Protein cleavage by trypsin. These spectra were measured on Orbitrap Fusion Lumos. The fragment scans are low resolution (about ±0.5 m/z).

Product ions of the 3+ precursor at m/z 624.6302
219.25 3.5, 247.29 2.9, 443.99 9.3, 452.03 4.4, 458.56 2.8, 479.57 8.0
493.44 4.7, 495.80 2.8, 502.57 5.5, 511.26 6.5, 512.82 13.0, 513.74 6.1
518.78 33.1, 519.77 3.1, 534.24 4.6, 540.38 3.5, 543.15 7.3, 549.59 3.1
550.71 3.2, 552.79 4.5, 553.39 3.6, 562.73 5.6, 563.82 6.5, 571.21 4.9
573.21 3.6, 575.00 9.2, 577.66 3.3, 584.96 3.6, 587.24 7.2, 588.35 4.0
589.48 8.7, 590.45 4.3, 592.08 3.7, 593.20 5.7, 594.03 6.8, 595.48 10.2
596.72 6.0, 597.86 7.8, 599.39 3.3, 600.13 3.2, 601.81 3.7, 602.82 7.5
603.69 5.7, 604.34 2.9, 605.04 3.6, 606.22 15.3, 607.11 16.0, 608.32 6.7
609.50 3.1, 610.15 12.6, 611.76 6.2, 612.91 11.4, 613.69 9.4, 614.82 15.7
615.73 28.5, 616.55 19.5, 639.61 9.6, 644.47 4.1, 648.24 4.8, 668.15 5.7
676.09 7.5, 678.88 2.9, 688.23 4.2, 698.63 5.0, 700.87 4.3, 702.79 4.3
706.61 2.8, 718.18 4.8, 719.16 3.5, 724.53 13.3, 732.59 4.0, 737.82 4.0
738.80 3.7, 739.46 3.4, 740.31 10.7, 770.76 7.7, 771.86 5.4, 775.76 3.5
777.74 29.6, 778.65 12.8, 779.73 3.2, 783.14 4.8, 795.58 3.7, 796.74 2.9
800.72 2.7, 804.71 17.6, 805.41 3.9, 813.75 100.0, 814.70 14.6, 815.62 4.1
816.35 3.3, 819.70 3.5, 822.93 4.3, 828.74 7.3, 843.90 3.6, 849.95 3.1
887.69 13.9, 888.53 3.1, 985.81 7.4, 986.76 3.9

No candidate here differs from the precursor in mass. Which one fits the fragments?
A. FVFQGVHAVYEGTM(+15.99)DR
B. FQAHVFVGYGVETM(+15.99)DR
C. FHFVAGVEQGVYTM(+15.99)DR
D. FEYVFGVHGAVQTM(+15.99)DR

A, i.e. FVFQGVHAVYEGTM(+15.99)DR. Matched ions (b and y): 17 for A, 9 for B, 10 for C and 6 for D.

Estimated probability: 99%
Fragment matches:
mz,ion
247.29,b2+
443.99,b8++
575.00,b10++
595.48,y5+
639.61,b11++
724.53,y6+
740.31,y13++
804.71,y14-H2O++
813.75,y14++
887.69,y7+
888.53,y7+ M+1
985.81,b9+